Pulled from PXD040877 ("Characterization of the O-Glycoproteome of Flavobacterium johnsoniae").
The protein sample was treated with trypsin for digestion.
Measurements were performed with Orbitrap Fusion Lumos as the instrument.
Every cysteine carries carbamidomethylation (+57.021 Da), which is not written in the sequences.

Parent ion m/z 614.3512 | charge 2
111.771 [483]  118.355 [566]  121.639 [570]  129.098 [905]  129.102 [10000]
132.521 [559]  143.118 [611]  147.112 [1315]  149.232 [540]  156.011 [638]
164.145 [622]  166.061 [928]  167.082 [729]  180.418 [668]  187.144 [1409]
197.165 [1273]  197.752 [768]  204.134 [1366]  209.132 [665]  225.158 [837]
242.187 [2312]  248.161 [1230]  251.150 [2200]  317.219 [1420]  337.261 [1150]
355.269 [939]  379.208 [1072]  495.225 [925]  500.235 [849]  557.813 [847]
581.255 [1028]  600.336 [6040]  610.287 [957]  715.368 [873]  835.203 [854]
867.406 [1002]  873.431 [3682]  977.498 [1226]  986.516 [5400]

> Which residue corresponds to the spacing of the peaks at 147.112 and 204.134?
The residue matching the gap of 57.022 is glycine (G), residue mass 57.021.

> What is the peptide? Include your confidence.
{"LKLSADPADLGK": 0.99}

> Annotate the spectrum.
y1+ +K 147.112
y2+ +G 204.134
y3+ +L 317.219
y6+ +PAD 600.336
y7+ +D 715.368
y9+ +SA 873.431
y10+ +L 986.516
y11++ +K 557.813
b2+ +LK 242.187
b3+ +L 355.269
y1-H2O+ 129.102
b2-NH3+ 225.158
b3-H2O+ 337.261

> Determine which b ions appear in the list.
b2 and b3.

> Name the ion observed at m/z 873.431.
m/z 873.431 is identified as y9+, representing the last 9 residues (SADPADLGK), charge 1+.